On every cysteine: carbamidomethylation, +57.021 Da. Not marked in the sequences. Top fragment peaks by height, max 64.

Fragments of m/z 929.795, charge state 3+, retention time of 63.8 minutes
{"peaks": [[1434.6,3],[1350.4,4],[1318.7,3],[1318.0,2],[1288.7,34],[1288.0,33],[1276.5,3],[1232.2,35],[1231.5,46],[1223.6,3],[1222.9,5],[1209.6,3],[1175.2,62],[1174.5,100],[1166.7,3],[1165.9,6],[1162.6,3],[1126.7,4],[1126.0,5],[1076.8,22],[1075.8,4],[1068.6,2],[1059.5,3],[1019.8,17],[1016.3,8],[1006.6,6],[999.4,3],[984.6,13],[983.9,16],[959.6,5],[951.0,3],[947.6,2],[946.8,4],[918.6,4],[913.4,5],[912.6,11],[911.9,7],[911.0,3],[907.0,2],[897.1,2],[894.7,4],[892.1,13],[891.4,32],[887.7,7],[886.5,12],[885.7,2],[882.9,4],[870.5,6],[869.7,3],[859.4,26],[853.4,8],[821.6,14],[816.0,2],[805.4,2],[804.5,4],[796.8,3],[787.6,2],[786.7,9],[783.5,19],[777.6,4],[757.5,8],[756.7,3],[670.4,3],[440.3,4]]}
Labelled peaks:
| m/z | ion |
|---|---|
| 1174.5 | b22^2 or y22^2 |
| 1231.5 | y23^2 |
| 1288.0 | y24^2 |
| 891.4 | y16^2 |
| 859.4 | y24^3 |
| 1076.8 | y20^2 |
| 783.5 | y22^3 |
| 1019.8 | y19^2 |
| 983.9 | y18^2 |
| 821.6 | b8 |
| 786.7 | y14^2 |
| 853.4 | y8-17 or y24-18^3 |
| 1016.3 | b19^2 |
| 757.5 | y7 |
| 870.5 | y8 |
| 1006.6 | b10 |
| 1126.0 | y21^2 |
| 959.6 | b18^2 |
| 440.3 | b4 |
| 999.4 | y9 |
| 670.4 | y6 |
| 756.7 | b15^2 |
| 1162.6 | y10 |
| 1276.5 | y11 |
| 1434.6 | y13 |
Suggested sequence: VILNPVNAGQPLHASNYELSDNAGCK[+6.0201], near certain
PTMs: a heavy SILAC label on K26 | Molecular formula: C113[13C]6H189N35O40S | Calculated mass: 2786.3753 Da | Intensity explained: 58% | Backbone bonds with an ion: 16 of 25 | Source protein: Inositol 1,4,5-trisphosphate-gated calcium channel ITPR3 (Itpr3, P70227) | Position in protein: 183-208 | Taxon: Mus musculus | Neutral mass: 2786.363 Da

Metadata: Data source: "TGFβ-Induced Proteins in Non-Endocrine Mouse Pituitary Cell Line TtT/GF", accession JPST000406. Sample from Mus musculus. Conditions of this sample: strain: TtT/GF; material: cultured cells; silac mix: vehicle (light) and TGFβ (heavy); fraction: fraction 9. The enzyme used for digestion was trypsin. The experiment used LTQ Orbitrap as its mass spectrometer. Fragment tolerance: 0.5 m/z.